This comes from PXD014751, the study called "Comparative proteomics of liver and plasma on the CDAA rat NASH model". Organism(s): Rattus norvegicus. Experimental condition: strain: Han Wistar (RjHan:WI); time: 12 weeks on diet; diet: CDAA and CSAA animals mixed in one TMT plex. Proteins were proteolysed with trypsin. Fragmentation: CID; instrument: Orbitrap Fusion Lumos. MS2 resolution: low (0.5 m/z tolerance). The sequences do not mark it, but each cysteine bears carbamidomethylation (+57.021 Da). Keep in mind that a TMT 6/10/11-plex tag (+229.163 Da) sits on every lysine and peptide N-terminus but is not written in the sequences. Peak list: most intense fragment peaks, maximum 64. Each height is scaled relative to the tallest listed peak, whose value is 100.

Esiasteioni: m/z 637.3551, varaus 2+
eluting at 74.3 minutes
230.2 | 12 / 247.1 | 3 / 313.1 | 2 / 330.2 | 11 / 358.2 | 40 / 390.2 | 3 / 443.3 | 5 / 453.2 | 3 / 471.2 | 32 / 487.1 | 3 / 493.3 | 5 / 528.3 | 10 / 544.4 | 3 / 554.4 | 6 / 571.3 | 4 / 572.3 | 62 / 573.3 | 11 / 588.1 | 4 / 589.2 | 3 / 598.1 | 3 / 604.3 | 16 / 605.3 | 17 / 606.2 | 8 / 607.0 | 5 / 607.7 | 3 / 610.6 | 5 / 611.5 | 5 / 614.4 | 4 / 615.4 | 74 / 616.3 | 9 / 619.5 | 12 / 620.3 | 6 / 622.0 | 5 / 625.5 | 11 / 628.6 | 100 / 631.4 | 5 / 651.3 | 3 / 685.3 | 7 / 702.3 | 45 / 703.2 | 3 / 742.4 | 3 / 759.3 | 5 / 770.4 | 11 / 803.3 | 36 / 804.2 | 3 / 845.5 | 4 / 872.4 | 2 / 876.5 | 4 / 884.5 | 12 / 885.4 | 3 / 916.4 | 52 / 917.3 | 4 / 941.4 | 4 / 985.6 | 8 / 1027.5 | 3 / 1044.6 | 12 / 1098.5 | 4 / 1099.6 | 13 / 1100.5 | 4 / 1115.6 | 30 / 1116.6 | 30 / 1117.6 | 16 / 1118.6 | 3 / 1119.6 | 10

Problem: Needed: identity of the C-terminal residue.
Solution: R (arginine).

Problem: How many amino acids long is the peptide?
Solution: 9 residues.

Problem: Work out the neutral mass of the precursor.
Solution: Evaluating 2 × (m/z − 1.00728) gives 1272.696 Da.

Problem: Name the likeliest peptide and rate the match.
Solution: QLTPTNTNR (confidence 0.99)

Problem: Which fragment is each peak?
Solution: 330.2 (a1), 358.2 (b1), 390.2 (y3), 443.3 (a2), 453.2 (b2-H2O), 471.2 (b2), 487.1 (y4-NH3), 544.4 (a3), 554.4 (b3-H2O), 572.3 (b3), 573.3 (b3 M+1), 605.3 (y5), 606.2 (y5 M+1), 628.6 (p-H2O++), 651.3 (b4-H2O), 685.3 (y6-NH3), 702.3 (y6), 703.2 (y6 M+1), 742.4 (a5), 770.4 (b5), 803.3 (y7), 804.2 (y7 M+1), 884.5 (b6), 885.4 (b6 M+1), 916.4 (y8), 917.3 (y8 M+1), 985.6 (b7), 1099.6 (b8), 1100.5 (b8 M+1)

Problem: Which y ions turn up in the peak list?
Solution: y3, y5, y6, y7 and y8.

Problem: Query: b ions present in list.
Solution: b1, b2, b3, b5, b6, b7 and b8.

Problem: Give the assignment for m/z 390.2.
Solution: The peak at m/z 390.2 is y3: the last 3 residues (TNR), charge 1+.